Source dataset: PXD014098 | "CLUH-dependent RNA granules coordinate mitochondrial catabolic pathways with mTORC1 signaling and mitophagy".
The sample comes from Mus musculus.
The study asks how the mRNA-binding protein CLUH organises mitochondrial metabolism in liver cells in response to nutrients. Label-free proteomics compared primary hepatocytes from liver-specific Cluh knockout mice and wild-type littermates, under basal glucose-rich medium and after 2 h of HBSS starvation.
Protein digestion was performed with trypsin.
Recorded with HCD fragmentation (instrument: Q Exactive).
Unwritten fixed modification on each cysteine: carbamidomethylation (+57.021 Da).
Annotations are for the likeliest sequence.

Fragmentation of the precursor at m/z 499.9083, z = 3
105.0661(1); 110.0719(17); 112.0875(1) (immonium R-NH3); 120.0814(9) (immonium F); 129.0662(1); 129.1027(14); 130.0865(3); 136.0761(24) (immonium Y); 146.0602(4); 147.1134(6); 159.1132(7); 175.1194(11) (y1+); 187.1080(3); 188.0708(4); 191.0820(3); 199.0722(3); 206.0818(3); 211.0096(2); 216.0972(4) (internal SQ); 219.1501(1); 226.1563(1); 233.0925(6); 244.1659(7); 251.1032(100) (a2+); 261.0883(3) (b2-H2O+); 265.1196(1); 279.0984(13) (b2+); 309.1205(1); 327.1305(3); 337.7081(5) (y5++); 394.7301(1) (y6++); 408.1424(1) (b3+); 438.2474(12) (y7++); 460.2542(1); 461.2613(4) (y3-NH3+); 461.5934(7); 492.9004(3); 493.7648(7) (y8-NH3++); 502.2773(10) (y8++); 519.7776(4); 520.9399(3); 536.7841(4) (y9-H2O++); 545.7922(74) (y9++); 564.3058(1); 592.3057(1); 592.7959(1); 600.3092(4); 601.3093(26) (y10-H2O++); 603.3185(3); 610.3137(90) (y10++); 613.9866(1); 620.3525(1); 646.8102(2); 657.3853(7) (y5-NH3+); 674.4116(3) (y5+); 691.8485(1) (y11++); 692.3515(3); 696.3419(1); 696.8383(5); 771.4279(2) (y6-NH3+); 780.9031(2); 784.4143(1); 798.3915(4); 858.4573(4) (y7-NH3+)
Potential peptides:
  DYESQSNPVFRR | 99%
Theoretical neutral mass: 1496.7008 Da | Error: +1.5 ppm | Bond coverage: 8 of 11 | Protein: Chloride channel CLIC-like protein 1 (Clcc1, Q99LI2) | Organism: Mus musculus | Neutral mass: 1496.703 Da